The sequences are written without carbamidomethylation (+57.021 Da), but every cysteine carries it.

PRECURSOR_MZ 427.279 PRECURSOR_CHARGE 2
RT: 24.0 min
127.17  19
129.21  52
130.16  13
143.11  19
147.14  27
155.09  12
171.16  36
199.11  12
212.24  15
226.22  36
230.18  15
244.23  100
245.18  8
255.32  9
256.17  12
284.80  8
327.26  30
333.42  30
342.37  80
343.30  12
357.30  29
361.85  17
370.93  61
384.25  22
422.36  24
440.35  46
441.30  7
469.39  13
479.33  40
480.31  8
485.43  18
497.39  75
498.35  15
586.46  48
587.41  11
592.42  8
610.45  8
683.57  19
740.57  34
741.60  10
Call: LGPTKLPK
Probability: 0.99
Chemical formula: C40H72N10O10
Theoretical neutral mass: 852.5433 Da
Intensity explained: 74%
Backbone bonds with an ion: 7 of 7
Protein match: TNT domain-containing protein (FOXG_09689, A0A0J9WPH2)
Location: 52-59
Taxon: Fusarium oxysporum
Residues the ladder does not order: none
Assigned peaks:
* 244.23 = y2
* 342.37 = y6++
* 497.39 = b5
* 370.93 = y7++
* 129.21 = y1-H2O
* 586.46 = y5
* 479.33 = b5-H2O
* 226.22 = y2-H2O
* 171.16 = b2
* 740.57 = y7
* 333.42 = y6-H2O++
* 357.30 = y3
* 147.14 = y1
* 683.57 = y6
* 143.11 = a2
* 485.43 = y4
* 498.35 = b5 isotope
* 469.39 = a5
* 587.41 = y5 isotope
* 741.60 = y7 isotope
* 592.42 = b6-H2O
* 284.80 = y5-H2O++
* 610.45 = b6

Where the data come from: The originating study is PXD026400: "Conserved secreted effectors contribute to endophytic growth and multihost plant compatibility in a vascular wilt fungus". Organism: Fusarium oxysporum f. sp. lycopersici 4287. Peptides were generated by digestion with trypsin. The mass spectrometer was LTQ Orbitrap Elite. Fragments were measured at unit resolution, so match them within 0.5 m/z.